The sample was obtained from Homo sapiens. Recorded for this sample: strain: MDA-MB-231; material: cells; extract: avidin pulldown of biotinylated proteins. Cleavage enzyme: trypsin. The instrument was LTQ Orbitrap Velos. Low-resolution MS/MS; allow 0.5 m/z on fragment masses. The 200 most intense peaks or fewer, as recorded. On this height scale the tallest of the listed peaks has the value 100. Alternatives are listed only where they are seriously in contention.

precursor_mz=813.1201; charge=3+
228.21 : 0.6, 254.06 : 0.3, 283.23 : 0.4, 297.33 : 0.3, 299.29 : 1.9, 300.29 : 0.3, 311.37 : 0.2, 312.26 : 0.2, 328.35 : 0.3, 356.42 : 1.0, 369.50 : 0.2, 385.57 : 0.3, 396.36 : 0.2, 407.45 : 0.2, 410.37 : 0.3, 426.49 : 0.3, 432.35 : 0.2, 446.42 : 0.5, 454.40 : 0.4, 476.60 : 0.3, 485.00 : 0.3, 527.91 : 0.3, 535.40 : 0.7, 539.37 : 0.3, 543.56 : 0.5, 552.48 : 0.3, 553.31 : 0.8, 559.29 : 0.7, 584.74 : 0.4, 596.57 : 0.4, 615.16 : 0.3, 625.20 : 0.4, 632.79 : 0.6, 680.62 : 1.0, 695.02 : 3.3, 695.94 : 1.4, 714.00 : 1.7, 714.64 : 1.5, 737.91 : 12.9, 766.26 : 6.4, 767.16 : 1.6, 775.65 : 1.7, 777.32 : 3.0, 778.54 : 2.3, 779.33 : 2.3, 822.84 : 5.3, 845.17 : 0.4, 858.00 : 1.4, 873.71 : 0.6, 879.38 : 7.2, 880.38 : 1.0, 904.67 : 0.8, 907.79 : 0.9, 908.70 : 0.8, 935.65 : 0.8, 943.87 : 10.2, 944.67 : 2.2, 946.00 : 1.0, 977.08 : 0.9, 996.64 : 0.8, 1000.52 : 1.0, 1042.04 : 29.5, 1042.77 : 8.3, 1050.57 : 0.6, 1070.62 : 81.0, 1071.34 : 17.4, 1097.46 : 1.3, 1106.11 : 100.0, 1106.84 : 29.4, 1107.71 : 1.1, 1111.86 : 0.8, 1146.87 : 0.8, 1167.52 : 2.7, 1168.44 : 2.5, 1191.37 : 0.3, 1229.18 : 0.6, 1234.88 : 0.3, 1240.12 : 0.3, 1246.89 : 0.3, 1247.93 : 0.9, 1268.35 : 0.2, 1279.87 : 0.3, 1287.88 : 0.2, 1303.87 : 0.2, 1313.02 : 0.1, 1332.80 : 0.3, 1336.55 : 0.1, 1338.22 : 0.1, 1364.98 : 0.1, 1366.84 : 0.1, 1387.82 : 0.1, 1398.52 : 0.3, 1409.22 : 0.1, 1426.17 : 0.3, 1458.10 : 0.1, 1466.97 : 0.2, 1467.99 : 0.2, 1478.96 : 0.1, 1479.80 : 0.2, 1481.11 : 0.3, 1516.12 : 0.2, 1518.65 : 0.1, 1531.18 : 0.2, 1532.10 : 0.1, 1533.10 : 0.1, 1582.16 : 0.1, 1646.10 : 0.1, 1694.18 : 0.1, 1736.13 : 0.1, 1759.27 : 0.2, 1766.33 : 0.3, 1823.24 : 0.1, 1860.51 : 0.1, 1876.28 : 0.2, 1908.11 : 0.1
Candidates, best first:
* NLAGPVEIIGNIM(+57.02)EISNLLNKK: long shot, 10%
* NLAGPVEIIGNIME(+57.02)ISNLLNKK: long shot, 10%
* NLAGPVEIIGNIMEISNLLNK(+57.02)K: long shot, 10%
Too few site-determining ions to place the modification firmly.
Marked peaks, assuming the first:
  695.02 y18(3+)
  766.26 y13(2+)
  777.32 b8-NH3
  822.84 y14(2+)
  943.87 y16(2+)
  1042.04 y18(2+)
  1106.11 y20(2+)